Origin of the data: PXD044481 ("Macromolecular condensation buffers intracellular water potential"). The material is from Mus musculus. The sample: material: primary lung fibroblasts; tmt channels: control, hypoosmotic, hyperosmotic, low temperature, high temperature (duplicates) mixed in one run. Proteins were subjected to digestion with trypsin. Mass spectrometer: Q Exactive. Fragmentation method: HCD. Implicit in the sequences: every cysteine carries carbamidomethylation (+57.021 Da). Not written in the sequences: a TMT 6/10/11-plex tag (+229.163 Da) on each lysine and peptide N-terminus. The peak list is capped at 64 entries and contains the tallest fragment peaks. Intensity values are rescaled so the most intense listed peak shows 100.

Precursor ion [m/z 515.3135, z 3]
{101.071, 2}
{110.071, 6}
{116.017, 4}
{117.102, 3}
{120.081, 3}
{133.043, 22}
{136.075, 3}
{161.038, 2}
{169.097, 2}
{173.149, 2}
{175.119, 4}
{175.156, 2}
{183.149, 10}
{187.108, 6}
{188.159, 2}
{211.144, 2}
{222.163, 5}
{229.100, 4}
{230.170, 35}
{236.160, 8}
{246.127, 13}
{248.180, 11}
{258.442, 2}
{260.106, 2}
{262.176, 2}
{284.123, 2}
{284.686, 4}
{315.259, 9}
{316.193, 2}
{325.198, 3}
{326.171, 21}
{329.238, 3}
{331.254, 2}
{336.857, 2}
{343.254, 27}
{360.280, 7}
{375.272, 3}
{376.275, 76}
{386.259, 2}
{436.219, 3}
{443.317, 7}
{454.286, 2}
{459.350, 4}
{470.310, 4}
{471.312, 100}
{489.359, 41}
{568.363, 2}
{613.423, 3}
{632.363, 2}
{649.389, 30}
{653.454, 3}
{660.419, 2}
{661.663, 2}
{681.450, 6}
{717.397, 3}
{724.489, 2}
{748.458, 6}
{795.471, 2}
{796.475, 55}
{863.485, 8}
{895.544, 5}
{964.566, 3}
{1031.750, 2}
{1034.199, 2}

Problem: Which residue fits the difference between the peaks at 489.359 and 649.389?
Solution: The spacing comes out at 160.030. That corresponds to cysteine (C) with carbamidomethylation, residue mass 160.031.

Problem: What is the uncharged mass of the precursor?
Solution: 1542.919 Da, where the mass equals 3 times (m/z − 1.00728).

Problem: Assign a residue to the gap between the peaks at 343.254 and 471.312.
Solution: The distance between the peaks is 128.058, which fits the residue mass of glutamine (Q), 128.059.

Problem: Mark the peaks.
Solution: 101.07 is imm(Q) | 133.04 is imm(C(cam)) | 183.15 is internal-PL-CO | 211.14 is internal-PL | 230.17 is intact tag | 260.11 is internal-VC | 315.26 is a1 | 325.20 is y3 2+ | 326.17 is internal-PLD | 343.25 is b1 | 376.28 is y1 | 443.32 is a2 | 454.29 is b2-NH3 | 471.31 is b2 | 489.36 is y2 | 568.36 is b3 | 632.36 is y3-NH3 | 649.39 is y3 | 653.45 is a4 | 681.45 is b4 | 748.46 is y4 | 796.48 is b5 | 863.49 is y5 | 895.54 is b6

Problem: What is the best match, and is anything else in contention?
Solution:
1. IQPLDVCIK (confidence 99%)

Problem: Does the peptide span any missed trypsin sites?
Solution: It has none.

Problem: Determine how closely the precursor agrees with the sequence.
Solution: The computed m/z is 515.3143; the error is therefore -1.5 ppm.